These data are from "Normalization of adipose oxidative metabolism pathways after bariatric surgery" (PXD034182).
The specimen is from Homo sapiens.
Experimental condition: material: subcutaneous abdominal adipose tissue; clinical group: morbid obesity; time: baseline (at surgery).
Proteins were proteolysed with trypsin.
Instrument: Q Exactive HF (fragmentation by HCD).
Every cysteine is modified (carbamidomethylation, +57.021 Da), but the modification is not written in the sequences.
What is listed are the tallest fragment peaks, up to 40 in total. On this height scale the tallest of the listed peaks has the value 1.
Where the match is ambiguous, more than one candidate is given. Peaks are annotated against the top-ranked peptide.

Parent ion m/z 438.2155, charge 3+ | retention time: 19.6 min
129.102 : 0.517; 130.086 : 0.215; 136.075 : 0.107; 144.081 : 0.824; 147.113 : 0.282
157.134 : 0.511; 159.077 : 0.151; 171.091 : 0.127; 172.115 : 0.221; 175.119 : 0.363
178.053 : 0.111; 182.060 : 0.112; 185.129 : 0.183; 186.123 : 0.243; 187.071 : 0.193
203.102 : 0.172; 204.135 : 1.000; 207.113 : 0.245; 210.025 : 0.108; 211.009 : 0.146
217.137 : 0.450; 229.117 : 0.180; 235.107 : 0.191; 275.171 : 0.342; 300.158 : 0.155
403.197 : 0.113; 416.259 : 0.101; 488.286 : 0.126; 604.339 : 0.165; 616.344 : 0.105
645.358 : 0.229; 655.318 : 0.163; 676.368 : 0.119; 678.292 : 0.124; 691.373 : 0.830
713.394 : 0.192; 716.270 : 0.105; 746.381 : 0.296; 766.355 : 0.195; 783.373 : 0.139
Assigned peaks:
129.10 → y1-18
217.14 → a2
147.11 → y1
130.09 → y1-17
766.36 → y6-17
655.32 → y5
783.37 → y6
Candidate peptides:
1. MLDAVQENQHK | moderate, 75%